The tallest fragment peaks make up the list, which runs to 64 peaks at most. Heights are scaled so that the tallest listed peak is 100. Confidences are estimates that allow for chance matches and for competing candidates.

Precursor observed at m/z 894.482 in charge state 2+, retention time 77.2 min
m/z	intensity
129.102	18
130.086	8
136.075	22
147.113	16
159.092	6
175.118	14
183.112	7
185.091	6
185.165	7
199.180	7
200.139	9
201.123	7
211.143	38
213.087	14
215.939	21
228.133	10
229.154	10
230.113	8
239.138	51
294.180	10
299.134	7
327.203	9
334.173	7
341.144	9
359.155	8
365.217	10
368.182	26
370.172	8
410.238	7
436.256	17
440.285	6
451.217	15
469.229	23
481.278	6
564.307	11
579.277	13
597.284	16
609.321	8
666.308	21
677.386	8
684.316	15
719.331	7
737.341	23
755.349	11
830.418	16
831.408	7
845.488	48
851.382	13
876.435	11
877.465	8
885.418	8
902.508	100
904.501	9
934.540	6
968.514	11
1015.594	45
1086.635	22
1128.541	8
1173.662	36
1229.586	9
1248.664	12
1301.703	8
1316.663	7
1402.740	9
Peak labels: {"y1": 147.113, "y2": 294.180, "y3": 365.217, "y4": 436.256, "y5": 564.307, "y8": 845.488, "y9": 902.508, "y10": 1015.594, "y11": 1086.635, "y12": 1173.662, "y1-H2O": 129.102, "y1-NH3": 130.086, "b2-H2O": 239.138, "b3-H2O": 368.182, "b4-H2O": 469.229, "b5-H2O": 597.284, "b6-H2O": 684.316, "b7-H2O": 755.349, "a2": 229.154, "internal TQ": 230.113, "internal ETQ-H2O": 341.144, "internal ETQ": 359.155, "internal PALQ": 410.238, "internal PALQA": 481.278}
Rank 1: (ac)-TLETQSALGPALQAAFK
Probability correct: 85%
Mods: acetylation on the N-terminus
Formula: C80H130N20O26
Calculated monoisotopic mass: 1786.9465 Da
Backbone bonds with an ion: 10 of 16
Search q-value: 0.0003
Species: Mus musculus
Neutral mass: 1786.949 Da

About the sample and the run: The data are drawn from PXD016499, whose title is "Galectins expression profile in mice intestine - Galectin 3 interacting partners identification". Organism(s): Mus musculus. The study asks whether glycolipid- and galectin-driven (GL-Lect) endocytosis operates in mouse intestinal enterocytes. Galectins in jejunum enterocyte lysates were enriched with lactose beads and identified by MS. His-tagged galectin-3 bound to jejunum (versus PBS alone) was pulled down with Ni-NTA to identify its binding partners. Experimental condition: strain: C57BL/6; material: jejunum enterocytes. The protein sample was treated with trypsin for digestion. Fragmentation mode: HCD.